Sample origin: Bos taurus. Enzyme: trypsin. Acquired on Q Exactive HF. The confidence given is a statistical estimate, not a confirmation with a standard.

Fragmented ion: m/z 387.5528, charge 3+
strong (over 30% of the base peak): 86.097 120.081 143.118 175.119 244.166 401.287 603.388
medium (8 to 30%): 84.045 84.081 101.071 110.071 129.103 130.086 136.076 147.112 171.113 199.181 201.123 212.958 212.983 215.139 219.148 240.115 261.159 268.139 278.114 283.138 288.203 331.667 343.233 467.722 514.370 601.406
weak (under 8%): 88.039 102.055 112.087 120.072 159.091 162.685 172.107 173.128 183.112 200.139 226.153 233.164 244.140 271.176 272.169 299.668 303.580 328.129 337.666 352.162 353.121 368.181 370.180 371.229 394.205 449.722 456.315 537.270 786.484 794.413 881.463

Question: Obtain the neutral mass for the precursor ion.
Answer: A neutral mass of 1159.637 Da follows from (m/z − 1.00728) × 3.

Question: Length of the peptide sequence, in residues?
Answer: Number of residues: 10.

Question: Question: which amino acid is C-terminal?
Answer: R, that is, arginine.

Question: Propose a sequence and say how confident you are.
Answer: YNPGQSIILR
Confidence in the match: very strong, 99%

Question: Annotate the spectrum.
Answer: Imm-Q-NH3 84.045, Imm-L/I 86.097, Imm-Q 101.071, Imm-R-NH3 112.087, Imm-Y 136.076, y1 175.119, y2-NH3 271.176, b2 278.114, internal PGQ 283.138, y2 288.203, y3 401.287, y4 514.370, y5 601.406, y7 786.484

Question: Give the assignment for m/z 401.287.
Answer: The peak at m/z 401.287 belongs to y3, i.e. the last 3 residues (ILR), charge 1+.

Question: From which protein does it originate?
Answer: Low-density lipoprotein receptor-related protein 2 (LRP2, F1N6H1), residues 942 to 951.